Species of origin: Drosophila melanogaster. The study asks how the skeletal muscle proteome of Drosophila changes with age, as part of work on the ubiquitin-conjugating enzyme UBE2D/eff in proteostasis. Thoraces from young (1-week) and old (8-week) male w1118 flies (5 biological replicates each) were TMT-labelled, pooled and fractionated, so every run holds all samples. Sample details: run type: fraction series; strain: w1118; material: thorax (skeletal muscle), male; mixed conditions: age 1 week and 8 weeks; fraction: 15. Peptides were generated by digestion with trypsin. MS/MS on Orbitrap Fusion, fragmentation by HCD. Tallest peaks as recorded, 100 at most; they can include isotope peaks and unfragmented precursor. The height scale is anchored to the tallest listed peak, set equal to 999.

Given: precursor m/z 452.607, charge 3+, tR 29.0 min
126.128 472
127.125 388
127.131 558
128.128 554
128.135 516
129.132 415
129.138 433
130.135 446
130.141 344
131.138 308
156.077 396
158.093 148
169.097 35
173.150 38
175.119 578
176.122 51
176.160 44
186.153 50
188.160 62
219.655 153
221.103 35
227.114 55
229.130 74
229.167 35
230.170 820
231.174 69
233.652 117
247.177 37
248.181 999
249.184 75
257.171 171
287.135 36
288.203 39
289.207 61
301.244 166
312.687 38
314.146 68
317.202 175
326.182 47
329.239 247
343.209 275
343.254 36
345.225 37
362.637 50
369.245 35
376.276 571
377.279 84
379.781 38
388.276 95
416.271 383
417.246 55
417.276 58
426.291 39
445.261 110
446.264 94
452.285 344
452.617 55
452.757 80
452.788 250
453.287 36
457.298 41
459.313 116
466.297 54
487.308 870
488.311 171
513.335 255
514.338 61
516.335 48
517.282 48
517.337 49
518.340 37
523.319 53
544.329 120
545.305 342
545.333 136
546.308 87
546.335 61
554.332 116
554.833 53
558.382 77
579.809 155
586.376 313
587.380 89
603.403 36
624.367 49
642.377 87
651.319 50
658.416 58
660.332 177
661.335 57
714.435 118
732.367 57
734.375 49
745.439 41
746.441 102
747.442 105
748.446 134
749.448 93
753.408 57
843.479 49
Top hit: (tmt)-SVAVQEHK(tmt), 0.99
Molecular formula: C54[13C]8H104N14[15N]2O17; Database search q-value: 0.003; Source protein: Protein unc-13 homolog 4B (stac, Q9VBY8); Protein positions: 342-349; Measured neutral mass: 1354.799 Da; Order not shown by the fragments: none
Peak annotations: 126.128 tag reporter, 127.125 tag reporter, 127.131 tag reporter, 128.128 tag reporter, 128.135 tag reporter, 129.132 tag reporter, 129.138 tag reporter, 130.135 tag reporter, 130.141 tag reporter, 131.138 tag reporter, 230.170 whole tag, 231.174 whole tag+i, 257.171 y(2)(2+), 289.207 a(1), 312.687 y(3)-18(2+), 317.202 b(1), 376.276 y(1), 377.279 y(1)+i, 388.276 a(2), 416.271 b(2), 417.276 b(2)+i, 459.313 a(3), 487.308 b(3), 488.311 b(3)+i, 513.335 y(2), 514.338 y(2)+i, 558.382 a(4), 586.376 b(4), 587.380 b(4)+i, 624.367 y(3)-18, 642.377 y(3), 714.435 b(5), 753.408 y(4)-17, 843.479 b(6)